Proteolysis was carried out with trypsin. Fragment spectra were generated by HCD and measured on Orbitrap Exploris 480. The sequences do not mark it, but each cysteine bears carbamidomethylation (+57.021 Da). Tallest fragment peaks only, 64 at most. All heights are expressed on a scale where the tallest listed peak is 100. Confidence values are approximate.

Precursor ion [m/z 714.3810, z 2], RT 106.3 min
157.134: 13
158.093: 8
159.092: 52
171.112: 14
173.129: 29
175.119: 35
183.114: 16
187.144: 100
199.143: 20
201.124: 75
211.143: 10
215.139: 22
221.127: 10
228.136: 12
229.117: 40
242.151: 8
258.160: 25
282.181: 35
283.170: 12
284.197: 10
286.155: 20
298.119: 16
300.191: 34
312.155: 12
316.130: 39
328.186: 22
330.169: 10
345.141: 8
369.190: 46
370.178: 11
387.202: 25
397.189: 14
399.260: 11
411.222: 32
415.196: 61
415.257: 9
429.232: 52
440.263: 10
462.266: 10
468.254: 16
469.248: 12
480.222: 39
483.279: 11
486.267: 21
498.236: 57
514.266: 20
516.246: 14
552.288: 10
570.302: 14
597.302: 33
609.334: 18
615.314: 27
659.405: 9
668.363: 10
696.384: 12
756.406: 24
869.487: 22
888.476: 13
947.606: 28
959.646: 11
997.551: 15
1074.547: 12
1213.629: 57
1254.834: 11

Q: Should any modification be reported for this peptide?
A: Nope.

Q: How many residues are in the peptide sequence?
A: 12 residues.

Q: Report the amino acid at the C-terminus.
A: That is arginine (R).

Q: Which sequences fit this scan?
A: TISEQLFFSTVR
Confidence: very high

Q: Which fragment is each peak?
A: 175.119 [y_1], 462.266 [y_4], 609.334 [y_5], 756.406 [y_6], 869.487 [y_7], 997.551 [y_8], 1213.629 [y_10], 215.139 [b_2], 158.093 [y_1-17], 187.144 [a_2], 345.141 [internal-SEQ]

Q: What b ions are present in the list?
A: b2.

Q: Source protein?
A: Serine protease (Rmet_0847, Q1LQ43), residues 5 to 16.

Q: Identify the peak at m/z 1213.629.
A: m/z 1213.629 = y_10; the last 10 residues (SEQLFFSTVR), charge 1+.